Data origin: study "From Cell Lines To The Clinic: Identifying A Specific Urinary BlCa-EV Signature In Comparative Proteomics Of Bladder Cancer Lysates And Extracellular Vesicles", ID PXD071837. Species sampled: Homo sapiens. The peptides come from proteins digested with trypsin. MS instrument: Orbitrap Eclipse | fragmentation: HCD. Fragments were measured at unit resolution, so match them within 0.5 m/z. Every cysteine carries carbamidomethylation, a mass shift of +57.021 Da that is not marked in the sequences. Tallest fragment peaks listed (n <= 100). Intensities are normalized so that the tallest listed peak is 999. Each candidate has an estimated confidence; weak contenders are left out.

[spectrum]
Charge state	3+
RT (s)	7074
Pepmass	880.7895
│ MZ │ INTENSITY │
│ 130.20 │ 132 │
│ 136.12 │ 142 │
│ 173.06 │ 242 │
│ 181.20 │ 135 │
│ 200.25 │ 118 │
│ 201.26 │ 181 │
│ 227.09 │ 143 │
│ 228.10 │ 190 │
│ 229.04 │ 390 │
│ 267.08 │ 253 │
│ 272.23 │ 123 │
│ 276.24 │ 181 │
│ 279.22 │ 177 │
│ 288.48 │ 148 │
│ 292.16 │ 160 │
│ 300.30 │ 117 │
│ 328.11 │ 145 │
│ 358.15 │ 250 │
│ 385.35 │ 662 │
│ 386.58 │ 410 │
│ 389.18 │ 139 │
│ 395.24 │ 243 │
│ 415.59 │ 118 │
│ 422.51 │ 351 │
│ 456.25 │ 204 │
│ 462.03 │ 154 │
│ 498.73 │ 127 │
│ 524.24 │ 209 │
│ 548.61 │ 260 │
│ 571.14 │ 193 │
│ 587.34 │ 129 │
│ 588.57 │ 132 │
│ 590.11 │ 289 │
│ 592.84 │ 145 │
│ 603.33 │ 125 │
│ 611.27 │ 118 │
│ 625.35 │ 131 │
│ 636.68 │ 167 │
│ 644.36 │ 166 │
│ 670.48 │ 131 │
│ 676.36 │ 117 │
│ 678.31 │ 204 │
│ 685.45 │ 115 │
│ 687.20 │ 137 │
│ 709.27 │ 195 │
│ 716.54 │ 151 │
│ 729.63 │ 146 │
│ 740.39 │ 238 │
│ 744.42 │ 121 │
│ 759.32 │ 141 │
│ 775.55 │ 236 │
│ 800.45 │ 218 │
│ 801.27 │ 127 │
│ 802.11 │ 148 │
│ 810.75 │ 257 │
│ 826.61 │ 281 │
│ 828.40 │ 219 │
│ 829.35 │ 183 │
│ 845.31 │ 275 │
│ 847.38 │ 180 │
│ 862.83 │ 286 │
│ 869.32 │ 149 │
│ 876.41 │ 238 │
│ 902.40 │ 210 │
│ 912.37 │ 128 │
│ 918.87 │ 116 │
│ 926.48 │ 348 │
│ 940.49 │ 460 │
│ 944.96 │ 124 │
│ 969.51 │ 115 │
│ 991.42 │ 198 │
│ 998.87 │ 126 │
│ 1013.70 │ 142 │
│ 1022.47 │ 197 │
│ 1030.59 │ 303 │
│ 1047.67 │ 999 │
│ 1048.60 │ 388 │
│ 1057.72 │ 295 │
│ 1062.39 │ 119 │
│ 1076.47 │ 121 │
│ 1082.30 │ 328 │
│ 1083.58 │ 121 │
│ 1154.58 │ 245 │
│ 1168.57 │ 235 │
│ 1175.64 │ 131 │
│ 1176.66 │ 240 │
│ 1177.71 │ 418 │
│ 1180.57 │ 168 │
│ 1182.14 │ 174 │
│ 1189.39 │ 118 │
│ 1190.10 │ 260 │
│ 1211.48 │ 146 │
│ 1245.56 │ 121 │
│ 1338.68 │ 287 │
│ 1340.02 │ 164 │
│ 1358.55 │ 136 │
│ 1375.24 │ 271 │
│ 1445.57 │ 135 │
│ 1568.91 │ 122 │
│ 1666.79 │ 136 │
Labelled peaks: 385.35 (y3 +PIR) | 775.55 (y6 +YNI) | 876.41 (y7 +T) | 1047.67 (y9 +GN) | 1175.64 (y10 +Q) | 588.57 (y10^2) | 1338.68 (y11 +Y) | 1568.91 (y13 +VM) | 940.49 (y16^2 +TIP) | 229.04 (b2 +DL) | 456.25 (b4 +LN) | 603.33 (b5 +F) | 1030.59 (y9-NH3) | 744.42 (b7-NH3) | 201.26 (a2) | 136.12 (imm. Y) | 1048.60 (y9 13C)
Candidates, best first:
  DLLNFTGTIPVMYQGNTYNIPIR	99%
Modifications: none | Matched intensity: 25% | Cleavages seen: 11 of 22 | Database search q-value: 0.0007 | Protein match: Ubiquitin-conjugating enzyme E2 variant 3 (UEVLD, Q8IX04) | Location: 51-73 | Organism: Homo sapiens | Order not fixed by the main ion series: D1-L2, L3-N4, T6-G7, T8-P10, V11-M12, G15-N16, Y18-I20, P21-R23